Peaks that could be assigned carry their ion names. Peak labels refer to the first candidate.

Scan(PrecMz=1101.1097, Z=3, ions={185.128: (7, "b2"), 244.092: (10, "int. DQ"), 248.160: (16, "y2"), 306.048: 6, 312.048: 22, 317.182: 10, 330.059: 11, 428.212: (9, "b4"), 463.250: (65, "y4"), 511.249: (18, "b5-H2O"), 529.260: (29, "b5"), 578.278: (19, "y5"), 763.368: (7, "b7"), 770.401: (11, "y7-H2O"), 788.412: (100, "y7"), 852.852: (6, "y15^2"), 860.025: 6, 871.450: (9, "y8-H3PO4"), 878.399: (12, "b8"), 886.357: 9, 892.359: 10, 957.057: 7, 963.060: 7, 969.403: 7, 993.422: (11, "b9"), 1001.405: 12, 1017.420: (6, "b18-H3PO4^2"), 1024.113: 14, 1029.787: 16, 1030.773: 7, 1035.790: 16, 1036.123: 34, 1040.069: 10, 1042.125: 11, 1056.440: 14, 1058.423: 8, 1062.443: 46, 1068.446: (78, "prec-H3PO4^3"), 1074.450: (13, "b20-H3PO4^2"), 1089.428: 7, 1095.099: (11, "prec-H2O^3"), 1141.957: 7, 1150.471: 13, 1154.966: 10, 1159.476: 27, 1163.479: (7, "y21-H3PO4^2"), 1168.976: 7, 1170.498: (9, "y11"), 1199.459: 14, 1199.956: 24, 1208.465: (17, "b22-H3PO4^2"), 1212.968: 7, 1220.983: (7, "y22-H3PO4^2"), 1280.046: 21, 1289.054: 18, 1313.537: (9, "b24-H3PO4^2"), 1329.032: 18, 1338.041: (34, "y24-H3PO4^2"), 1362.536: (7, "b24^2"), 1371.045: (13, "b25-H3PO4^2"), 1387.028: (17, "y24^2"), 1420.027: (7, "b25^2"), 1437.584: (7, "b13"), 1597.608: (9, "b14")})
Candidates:
1. LADQTPHDDNSENC(cam)PNRS(ph)GGST(ph)PLDSQTK: 90%
2. LADQTPHDDNSENC(cam)PNRS(ph)GGS(ph)TPLDSQTK: 5%
Same sequence; the site is what is uncertain.
Chemical formula: C124H199N41O59P2S
Calculated monoisotopic mass: 3300.3028 Da
Bond coverage: 13 of 28
Order not shown by the fragments: L1-A2, D3-Q4, P6-H7, N10-N13, P15-S18, G19-T22, P23-L24, S26-Q27, T28-K29

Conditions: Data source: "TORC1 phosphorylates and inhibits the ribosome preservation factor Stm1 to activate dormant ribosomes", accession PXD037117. The study covers Saccharomyces cerevisiae and Homo sapiens. The sample: extract: phosphopeptides (Fe(III)-IMAC enrichment). The measurements were made on Orbitrap Fusion Lumos.